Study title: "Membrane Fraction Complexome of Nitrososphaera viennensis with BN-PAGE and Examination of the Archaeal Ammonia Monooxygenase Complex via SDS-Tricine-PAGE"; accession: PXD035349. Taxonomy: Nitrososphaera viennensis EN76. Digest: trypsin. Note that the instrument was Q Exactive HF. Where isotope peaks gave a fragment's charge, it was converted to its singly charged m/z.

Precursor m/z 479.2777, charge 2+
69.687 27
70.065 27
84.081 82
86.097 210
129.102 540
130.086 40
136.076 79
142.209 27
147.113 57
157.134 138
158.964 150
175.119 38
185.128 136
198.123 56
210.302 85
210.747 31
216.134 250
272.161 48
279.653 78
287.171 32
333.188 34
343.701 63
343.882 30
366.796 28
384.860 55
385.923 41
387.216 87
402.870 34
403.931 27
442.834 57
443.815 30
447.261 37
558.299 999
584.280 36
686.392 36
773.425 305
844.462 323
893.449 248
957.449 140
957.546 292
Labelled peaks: Imm-P = 70.065, Imm-K-NH3 = 84.081, Imm-L/I = 86.097, a(2) = 157.134, y(1) = 175.119, b(2) = 185.128, int(SK-H2O) = 198.123, int(SK) = 216.134, b(3) = 272.161, y(5) 2+ = 279.653, int(ASK) = 287.171, y(3) = 333.188, y(6) 2+ = 343.701, y(7) 2+ = 387.216, y(5) = 558.299, y(6) = 686.392, y(7) = 773.425, y(8) = 844.462, p = 957.546
Peptide matches:
1. IASKPQASR (very strong, 99%)
Elemental formula: C40H72N14O13 | Matched intensity: 64% | Backbone bonds with an ion: 6 of 8 | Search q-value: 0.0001 | Source protein: Uncharacterized protein (NVIE_004910, A0A060HM83) | Location: 132-140 | Protein's organism: Nitrososphaera viennensis | Order taken from the database: P5-Q6, A7-S8